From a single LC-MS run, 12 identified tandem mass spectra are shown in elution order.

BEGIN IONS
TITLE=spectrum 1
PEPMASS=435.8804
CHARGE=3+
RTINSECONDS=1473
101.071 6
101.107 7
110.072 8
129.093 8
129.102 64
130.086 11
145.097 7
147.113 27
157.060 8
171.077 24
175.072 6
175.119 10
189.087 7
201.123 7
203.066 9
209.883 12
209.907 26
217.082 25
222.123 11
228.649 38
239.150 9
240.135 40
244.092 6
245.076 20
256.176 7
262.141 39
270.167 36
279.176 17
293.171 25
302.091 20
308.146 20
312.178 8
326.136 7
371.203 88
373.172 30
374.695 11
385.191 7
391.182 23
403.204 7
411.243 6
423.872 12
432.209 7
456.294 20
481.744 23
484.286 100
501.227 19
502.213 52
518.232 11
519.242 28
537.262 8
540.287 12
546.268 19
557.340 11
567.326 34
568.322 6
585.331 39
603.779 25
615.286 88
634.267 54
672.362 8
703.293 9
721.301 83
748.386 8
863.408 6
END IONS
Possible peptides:
* VRDLTSDQEDK [99%]
Formula: C52H88N16O23
Monoisotopic mass: 1304.6208 Da
Matched intensity: 63%
From protein: Small ribosomal subunit protein uS13 (rpsM, A0A3Q8C8L9)
Identified fragments: 101.071 is Q immonium | 101.107 is K immonium | 129.102 is y1-H2O | 130.086 is y1-NH3 | 147.113 is y1 | 171.077 is internal TS-H2O | 175.072 is internal SD-CO | 189.087 is internal TS | 203.066 is internal SD | 239.150 is b2-NH3 | 244.092 is internal DQ | 245.076 is internal ED | 256.176 is b2 | 262.141 is y2 | 293.171 is b5 2+ | 371.203 is b3 | 373.172 is y3-H2O | 385.191 is b7-H2O 2+ | 391.182 is y3 | 456.294 is a4 | 484.286 is b4 | 501.227 is y4-H2O | 502.213 is y4-NH3 | 519.242 is y4 | 557.340 is a5 | 567.326 is b5-H2O | 585.331 is b5 | 603.779 is y10 2+ | 634.267 is y5 | 672.362 is b6 | 703.293 is y6-H2O | 721.301 is y6
Looks chimeric with: TDEVDAHEVHR (3+), giving 175.119 is y1 | 217.082 is b2 | 312.178 is y2 | 411.243 is y3 | 540.287 is y4 | 748.386 is y6 | 863.408 is y7

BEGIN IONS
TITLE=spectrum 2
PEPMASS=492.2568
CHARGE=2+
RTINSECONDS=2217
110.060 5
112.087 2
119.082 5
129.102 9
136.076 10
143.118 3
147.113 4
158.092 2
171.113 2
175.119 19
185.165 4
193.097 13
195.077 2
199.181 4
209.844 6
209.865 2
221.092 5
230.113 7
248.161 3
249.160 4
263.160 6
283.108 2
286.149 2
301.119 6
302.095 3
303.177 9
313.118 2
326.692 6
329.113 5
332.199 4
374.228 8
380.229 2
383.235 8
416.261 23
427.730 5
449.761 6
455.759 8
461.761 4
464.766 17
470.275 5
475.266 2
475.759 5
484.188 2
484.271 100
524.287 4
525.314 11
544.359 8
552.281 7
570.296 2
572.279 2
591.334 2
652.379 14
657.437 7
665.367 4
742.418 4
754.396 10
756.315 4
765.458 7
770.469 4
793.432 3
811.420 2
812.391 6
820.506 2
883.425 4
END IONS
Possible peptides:
* TQYTIETK [90%]
Formula: C43H70N10O16
Monoisotopic mass: 982.4971 Da
Matched intensity: 10%
From protein: Phenazine biosynthesis protein PhzF (BSQ49_05750, A0A3S6QP23)
Identified fragments: 129.102 is y1-H2O | 136.076 is Y immonium | 147.113 is y1 | 230.113 is b2 | 248.161 is y2 | 591.334 is y5 | 754.396 is y6

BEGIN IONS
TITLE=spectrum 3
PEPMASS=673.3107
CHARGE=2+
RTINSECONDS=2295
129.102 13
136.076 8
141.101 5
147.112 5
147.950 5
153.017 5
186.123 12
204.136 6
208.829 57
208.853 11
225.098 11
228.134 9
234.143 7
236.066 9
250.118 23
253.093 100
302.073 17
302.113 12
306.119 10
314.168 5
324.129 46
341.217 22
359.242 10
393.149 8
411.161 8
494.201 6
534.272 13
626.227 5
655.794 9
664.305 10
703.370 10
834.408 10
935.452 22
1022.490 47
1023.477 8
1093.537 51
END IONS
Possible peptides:
* DHASTMTAGDIAR [99%]
Formula: C53H88N18O21S
Monoisotopic mass: 1344.6092 Da
Matched intensity: 57%
From protein: ATP-dependent protease subunit HslV (hslV, A0A3S6QQ67)
Identified fragments: 225.098 is a2 | 253.093 is b2 | 306.119 is b3-H2O | 324.129 is b3 | 359.242 is y3 | 393.149 is b4-H2O | 411.161 is b4 | 494.201 is b10 2+ | 664.305 is prec-H2O 2+ | 703.370 is y7 | 834.408 is y8 | 935.452 is y9 | 1022.490 is y10 | 1093.537 is y11

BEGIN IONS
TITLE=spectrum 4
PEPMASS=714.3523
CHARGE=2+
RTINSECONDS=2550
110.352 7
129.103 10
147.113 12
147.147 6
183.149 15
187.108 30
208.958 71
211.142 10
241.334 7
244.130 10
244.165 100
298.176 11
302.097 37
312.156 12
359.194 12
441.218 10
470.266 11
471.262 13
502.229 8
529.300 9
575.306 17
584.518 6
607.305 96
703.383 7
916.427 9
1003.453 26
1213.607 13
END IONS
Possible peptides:
* DVPLSSQM(ox)IHER [90%]
Formula: C59H98N18O21S
Monoisotopic mass: 1426.6875 Da
Matched intensity: 40%
From protein: Transcriptional regulator (BSQ49_01405, A0A3S6QM80)
Identified fragments: 187.108 is a2 | 298.176 is internal PLS | 312.156 is b3 | 441.218 is y3 | 502.229 is y8 2+ | 575.306 is y10-CH4SO 2+ | 607.305 is y10 2+ | 916.427 is y7 | 1003.453 is y8 | 1213.607 is y10

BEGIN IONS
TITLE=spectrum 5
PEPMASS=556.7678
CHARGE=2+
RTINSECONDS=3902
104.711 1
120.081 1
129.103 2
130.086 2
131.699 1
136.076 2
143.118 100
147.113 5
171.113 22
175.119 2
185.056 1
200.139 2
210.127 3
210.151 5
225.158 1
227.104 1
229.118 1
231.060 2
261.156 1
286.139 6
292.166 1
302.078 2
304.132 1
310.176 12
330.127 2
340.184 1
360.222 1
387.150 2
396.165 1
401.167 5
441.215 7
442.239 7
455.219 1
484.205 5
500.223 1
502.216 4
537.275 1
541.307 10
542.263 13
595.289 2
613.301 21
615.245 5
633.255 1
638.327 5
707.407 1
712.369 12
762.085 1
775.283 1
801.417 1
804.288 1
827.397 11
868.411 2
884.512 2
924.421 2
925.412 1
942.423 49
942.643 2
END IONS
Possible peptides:
* GIDDVATMYK [99%]
Formula: C48H77N11O17S
Monoisotopic mass: 1111.5220 Da
Matched intensity: 77%
Identified fragments: 129.103 is y1-H2O | 130.086 is y1-NH3 | 136.076 is Y immonium | 143.118 is a2 | 147.113 is y1 | 171.113 is b2 | 229.118 is internal ID | 231.060 is internal DD | 286.139 is b3 | 292.166 is y2-H2O | 304.132 is internal ATM | 310.176 is y2 | 330.127 is internal DDV | 401.167 is b4 | 441.215 is y3 | 542.263 is y4 | 595.289 is y5-H2O | 613.301 is y5 | 712.369 is y6 | 827.397 is y7 | 942.423 is y8

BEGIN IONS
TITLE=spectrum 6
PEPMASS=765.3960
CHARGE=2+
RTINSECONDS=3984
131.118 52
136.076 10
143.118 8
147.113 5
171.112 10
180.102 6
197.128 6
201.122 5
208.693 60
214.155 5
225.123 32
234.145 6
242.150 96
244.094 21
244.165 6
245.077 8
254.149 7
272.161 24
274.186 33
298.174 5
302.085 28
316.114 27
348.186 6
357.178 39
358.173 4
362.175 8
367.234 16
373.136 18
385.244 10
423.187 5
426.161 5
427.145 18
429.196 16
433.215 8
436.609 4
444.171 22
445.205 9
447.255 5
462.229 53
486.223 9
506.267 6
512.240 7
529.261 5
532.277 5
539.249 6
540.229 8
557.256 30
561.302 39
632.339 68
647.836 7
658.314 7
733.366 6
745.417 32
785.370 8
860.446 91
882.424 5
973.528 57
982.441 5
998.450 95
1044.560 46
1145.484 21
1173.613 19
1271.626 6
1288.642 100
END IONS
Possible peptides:
* IQDEAIDIAVNNSK [99%]
Formula: C64H108N18O25
Monoisotopic mass: 1528.7733 Da
Matched intensity: 63%
From protein: Trigger factor (tig, A0A3S6QQN0)
Identified fragments: 147.113 is y1 | 214.155 is a2 | 225.123 is b2-NH3 | 234.145 is y2 | 242.150 is b2 | 244.094 is internal QD | 245.077 is internal DE | 316.114 is internal DEA | 348.186 is y3 | 357.178 is b3 | 373.136 is internal QDE | 429.196 is internal DEAI | 444.171 is internal QDEA | 445.205 is y4-NH3 | 462.229 is y4 | 486.223 is b4 | 529.261 is a5 | 539.249 is b5-H2O | 540.229 is b5-NH3 | 557.256 is b5 | 561.302 is y5 | 632.339 is y6 | 745.417 is y7 | 785.370 is b7 | 860.446 is y8 | 973.528 is y9 | 1044.560 is y10 | 1173.613 is y11 | 1271.626 is y12-NH3 | 1288.642 is y12
Looks chimeric with: AVTLM(ox)PNEGPDDVR (2+), giving 171.112 is b2 | 272.161 is b3 | 274.186 is y2 | 385.244 is b4 | 532.277 is b5 | 658.314 is y6 | 998.450 is y9 | 1145.484 is y10

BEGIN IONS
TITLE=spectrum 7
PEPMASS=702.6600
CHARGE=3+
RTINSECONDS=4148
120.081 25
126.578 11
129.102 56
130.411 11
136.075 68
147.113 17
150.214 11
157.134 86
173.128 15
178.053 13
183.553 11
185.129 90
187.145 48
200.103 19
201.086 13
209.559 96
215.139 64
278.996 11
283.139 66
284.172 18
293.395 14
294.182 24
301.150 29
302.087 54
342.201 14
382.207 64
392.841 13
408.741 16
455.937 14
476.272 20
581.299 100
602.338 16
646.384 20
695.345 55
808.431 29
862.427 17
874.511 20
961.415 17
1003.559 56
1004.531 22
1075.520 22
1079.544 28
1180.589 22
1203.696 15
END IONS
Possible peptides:
* IAEGTMC(cam)YTGDVLNPAEHK [90%]
Formula: C89H140N24O31S2
Monoisotopic mass: 2104.9558 Da
Matched intensity: 45%
From protein: Pyruvate carboxylase (BSQ49_07335, A0A3Q8CDK1)
Identified fragments: 129.102 is y1-H2O | 136.075 is Y immonium | 147.113 is y1 | 157.134 is a2 | 185.129 is b2 | 283.139 is internal NPA | 284.172 is y2 | 581.299 is y5 | 695.345 is y6 | 808.431 is y7 | 961.415 is y17 2+ | 1079.544 is y10 | 1180.589 is y11

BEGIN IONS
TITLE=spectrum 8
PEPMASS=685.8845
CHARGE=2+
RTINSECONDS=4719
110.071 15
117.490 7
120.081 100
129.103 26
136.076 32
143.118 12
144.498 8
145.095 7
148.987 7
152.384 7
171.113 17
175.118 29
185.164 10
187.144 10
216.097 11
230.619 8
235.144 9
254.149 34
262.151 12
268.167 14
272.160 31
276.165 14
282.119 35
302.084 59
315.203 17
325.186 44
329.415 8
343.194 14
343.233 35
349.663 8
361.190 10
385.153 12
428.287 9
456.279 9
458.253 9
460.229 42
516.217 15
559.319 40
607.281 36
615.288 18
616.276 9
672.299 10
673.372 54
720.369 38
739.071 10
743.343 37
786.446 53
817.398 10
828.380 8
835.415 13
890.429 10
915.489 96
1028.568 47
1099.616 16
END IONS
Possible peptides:
* GLTAIEINPSISR [99%]
Formula: C59H103N17O20
Monoisotopic mass: 1369.7565 Da
Matched intensity: 39%
From protein: Nucleoside 2-deoxyribosyltransferase (BSQ49_05270, A0A3Q8CAN2)
Identified fragments: 143.118 is a2 | 171.113 is b2 | 175.118 is y1 | 254.149 is b3-H2O | 262.151 is y2 | 272.160 is b3 | 315.203 is a4 | 325.186 is b4-H2O | 343.194 is b4 | 428.287 is a5 | 456.279 is b5 | 458.253 is y8 2+ | 559.319 is y5 | 786.446 is y7 | 915.489 is y8 | 1028.568 is y9 | 1099.616 is y10

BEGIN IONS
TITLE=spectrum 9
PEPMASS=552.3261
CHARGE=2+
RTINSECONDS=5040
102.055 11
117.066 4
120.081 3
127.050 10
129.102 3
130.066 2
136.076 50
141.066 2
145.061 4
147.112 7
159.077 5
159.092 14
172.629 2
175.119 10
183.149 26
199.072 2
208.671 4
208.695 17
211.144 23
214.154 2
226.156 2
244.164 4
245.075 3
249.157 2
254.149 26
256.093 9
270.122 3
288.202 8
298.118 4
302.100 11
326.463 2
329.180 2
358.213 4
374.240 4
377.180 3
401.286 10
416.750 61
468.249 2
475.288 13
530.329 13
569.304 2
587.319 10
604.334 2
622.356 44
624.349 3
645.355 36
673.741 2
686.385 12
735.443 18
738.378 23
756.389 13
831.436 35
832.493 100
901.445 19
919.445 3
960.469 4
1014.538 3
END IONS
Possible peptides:
* ASIPLFTQVK [99%]
Formula: C52H86N12O14
Monoisotopic mass: 1102.6386 Da
Matched intensity: 51%
From protein: Flavocytochrome c (BSQ49_00605, A0A3S6QLQ7)
Identified fragments: 120.081 is F immonium | 129.102 is y1-H2O | 141.066 is b2-H2O | 147.112 is y1 | 159.077 is b2 | 183.149 is internal IP-CO | 211.144 is internal IP | 244.164 is a3 | 254.149 is b3-H2O | 329.180 is internal TQV | 358.213 is internal PLF | 374.240 is y3 | 377.180 is internal FTQ | 416.750 is y7 2+ | 475.288 is y4 | 587.319 is internal PLFTQ | 622.356 is y5 | 686.385 is internal PLFTQV | 735.443 is y6 | 832.493 is y7
Looks chimeric with: GSEWDEILR (2+), giving 145.061 is b2 | 175.119 is y1 | 288.202 is y2 | 401.286 is y3 | 530.329 is y4 | 645.355 is y5 | 831.436 is y6

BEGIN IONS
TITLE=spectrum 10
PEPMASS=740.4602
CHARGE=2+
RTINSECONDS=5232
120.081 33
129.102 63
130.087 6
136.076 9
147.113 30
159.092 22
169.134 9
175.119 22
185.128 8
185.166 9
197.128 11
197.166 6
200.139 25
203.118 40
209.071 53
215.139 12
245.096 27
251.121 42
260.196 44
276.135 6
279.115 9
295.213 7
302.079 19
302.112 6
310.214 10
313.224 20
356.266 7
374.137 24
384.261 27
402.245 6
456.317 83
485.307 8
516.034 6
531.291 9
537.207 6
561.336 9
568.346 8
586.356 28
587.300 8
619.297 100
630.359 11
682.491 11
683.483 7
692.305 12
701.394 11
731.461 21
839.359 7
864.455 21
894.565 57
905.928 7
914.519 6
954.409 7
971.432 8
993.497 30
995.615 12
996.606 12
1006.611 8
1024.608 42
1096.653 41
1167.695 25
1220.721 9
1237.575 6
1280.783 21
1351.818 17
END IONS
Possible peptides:
* KALATTPDLLPVLK [99%]
Formula: C69H122N16O19
Monoisotopic mass: 1478.9072 Da
Matched intensity: 52%
From protein: DhaL domain-containing protein (BSQ49_07610, A0A3S6QSD2)
Identified fragments: 129.102 is y1-H2O | 130.087 is y1-NH3 | 147.113 is y1 | 169.134 is internal PV-CO | 185.128 is internal AL | 197.128 is internal PV | 200.139 is b2 | 260.196 is y2 | 295.213 is b3-H2O | 310.214 is internal LPV | 313.224 is b3 | 356.266 is a4 | 384.261 is b4 | 456.317 is y4 | 485.307 is b5 | 561.336 is b11 2+ | 568.346 is b6-H2O | 586.356 is b6 | 682.491 is y6 | 731.461 is prec-H2O 2+ | 894.565 is y8 | 995.615 is y9 | 996.606 is a10 | 1024.608 is b10 | 1096.653 is y10 | 1167.695 is y11 | 1220.721 is b12 | 1280.783 is y12 | 1351.818 is y13
Looks chimeric with: ELPM(ox)EYAVELNR (2+), giving 175.119 is y1 | 402.245 is y3 | 531.291 is y4 | 630.359 is y5 | 701.394 is y6 | 864.455 is y7 | 993.497 is y8

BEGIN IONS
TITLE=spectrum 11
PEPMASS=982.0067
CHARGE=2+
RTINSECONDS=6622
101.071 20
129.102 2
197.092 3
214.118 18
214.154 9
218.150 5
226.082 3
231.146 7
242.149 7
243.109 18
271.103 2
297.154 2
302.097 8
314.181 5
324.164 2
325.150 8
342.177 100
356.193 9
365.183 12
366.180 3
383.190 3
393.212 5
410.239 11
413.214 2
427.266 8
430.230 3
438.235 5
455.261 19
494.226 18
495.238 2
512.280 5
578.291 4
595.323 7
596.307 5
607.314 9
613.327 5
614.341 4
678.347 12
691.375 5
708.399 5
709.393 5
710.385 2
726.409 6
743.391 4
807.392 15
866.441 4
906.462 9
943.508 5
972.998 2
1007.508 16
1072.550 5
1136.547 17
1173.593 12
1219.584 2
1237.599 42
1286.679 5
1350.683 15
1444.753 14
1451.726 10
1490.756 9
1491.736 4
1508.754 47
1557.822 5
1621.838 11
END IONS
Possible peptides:
* VNQIGTLTETVEAIEM(ox)AK [99%]
Formula: C83H143N21O31S
Monoisotopic mass: 1961.9980 Da
Matched intensity: 90%
From protein: Enolase (eno, A0A3S6QN75)
Identified fragments: 101.071 is Q immonium | 129.102 is y1-H2O | 197.092 is b2-NH3 | 214.118 is b2 | 214.154 is internal QI-CO | 218.150 is y2 | 242.149 is internal QI | 243.109 is internal NQ | 314.181 is a3 | 324.164 is b3-H2O | 325.150 is b3-NH3 | 342.177 is b3 | 356.193 is internal NQI | 365.183 is y3 | 413.214 is internal NQIG | 427.266 is a4 | 430.230 is y4-CH4SO | 438.235 is b4-NH3 | 455.261 is b4 | 494.226 is y4 | 512.280 is b5 | 595.323 is b6-H2O | 596.307 is b6-NH3 | 607.314 is y5 | 613.327 is b6 | 678.347 is y6 | 708.399 is b7-H2O | 709.393 is b7-NH3 | 726.409 is b7 | 743.391 is y7-CH4SO | 807.392 is y7 | 866.441 is y16-H2O 2+ | 906.462 is y8 | 943.508 is y9-CH4SO | 972.998 is prec-H2O 2+ | 1007.508 is y9 | 1072.550 is y10-CH4SO | 1136.547 is y10 | 1173.593 is y11-CH4SO | 1219.584 is y11-H2O | 1237.599 is y11 | 1286.679 is y12-CH4SO | 1350.683 is y12 | 1444.753 is y14-CH4SO | 1451.726 is y13 | 1490.756 is y14-H2O | 1491.736 is y14-NH3 | 1508.754 is y14 | 1621.838 is y15

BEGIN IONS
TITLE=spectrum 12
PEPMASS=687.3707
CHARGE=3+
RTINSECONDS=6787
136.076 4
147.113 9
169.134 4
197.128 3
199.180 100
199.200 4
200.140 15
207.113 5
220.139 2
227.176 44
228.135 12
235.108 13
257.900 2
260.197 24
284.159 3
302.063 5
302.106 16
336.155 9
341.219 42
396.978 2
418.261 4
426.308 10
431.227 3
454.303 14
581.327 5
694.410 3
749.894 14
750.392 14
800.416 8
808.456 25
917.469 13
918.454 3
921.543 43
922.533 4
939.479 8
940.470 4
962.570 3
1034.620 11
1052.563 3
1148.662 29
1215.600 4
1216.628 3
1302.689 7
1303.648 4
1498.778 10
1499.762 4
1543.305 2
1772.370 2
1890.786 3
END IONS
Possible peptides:
* ILSFTPVSYLSSFDKDIK [90%]
Formula: C97H150N20O29
Monoisotopic mass: 2059.0878 Da
Matched intensity: 50%
From protein: Uncharacterized protein (BSQ49_06015, A0A3Q8C9G6)
Identified fragments: 136.076 is Y immonium | 147.113 is y1 | 169.134 is internal PV-CO | 197.128 is internal PV | 199.180 is a2 | 207.113 is internal SF-CO | 227.176 is b2 | 235.108 is internal SF | 260.197 is y2 | 284.159 is internal PVS | 336.155 is internal SFT | 749.894 is y13 2+ | 750.392 is y13 2+ isotope | 800.416 is y14 2+ | 917.469 is y16 2+ | 939.479 is y8 | 1052.563 is y9 | 1498.778 is y13
Looks chimeric with: LLNIINLYGLTK (2+), giving 341.219 is b3 | 454.303 is b4 | 581.327 is y5 | 694.410 is y6 | 808.456 is y7 | 921.543 is y8 | 1034.620 is y9 | 1148.662 is y10

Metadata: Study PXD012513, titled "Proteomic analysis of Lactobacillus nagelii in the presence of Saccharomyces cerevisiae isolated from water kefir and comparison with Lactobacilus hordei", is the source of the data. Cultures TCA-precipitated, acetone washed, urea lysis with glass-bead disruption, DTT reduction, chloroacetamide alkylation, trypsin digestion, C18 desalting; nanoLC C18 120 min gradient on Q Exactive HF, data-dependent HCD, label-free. Recorded for this sample: organism: Liquorilactobacillus hordei; strain: TMW 1.1822; material: whole culture cells; treatment: none (single culture); time: 10 hour; medium: water kefir medium. Peptides were generated by digestion with trypsin. Instrument: Q Exactive HF, HCD.